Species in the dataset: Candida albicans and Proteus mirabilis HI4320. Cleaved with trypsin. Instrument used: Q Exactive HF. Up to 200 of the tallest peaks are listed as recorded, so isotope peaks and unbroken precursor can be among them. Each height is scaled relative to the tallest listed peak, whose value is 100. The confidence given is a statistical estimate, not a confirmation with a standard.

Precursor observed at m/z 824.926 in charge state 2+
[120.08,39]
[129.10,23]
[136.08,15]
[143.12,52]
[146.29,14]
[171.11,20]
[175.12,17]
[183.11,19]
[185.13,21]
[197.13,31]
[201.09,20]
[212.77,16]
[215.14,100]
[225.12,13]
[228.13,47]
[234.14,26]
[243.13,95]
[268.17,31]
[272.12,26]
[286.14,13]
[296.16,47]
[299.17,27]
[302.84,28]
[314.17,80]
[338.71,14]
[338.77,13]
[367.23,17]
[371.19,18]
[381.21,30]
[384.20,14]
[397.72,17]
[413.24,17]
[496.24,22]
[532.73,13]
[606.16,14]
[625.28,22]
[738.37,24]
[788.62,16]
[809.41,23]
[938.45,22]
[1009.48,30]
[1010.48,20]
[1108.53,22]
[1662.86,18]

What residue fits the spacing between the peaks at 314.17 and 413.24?
Observed difference: 99.07. Matching residue: valine (V). Residue mass: 99.07.

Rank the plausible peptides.
1. ELAVQVAEAIEDFSK (99%)

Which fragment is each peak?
[(215.14, "a(2)"), (243.13, "b(2)"), (314.17, "b(3)"), (143.12, "int. AV-CO"), (296.16, "b(3)-H2O"), (228.13, "int. VQ"), (120.08, "immonium F"), (1009.48, "y(9)"), (381.21, "y(3)"), (299.17, "int. AVQ"), (234.14, "y(2)"), (272.12, "int. AEA"), (738.37, "y(6)"), (809.41, "y(7)"), (129.10, "y(1)-H2O"), (496.24, "y(4)"), (938.45, "y(8)"), (625.28, "y(5)"), (185.13, "int. LA"), (171.11, "int. AV"), (1010.48, "y(9)+i"), (201.09, "int. AE"), (371.19, "int. VAEA"), (413.24, "b(4)"), (225.12, "b(2)-H2O")]

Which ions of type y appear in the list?
y2, y3, y4, y5, y6, y7, y8 and y9.

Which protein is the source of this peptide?
ATP-dependent RNA helicase DeaD (deaD, B4F2C5, Proteus mirabilis), residues 91 to 105.

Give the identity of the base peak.
m/z 215.14 is assigned as a(2), that is, the first 2 residues (EL), charge 1+, minus CO.

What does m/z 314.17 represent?
That's b(3) at m/z 314.17, in other words the first 3 residues (ELA), charge 1+.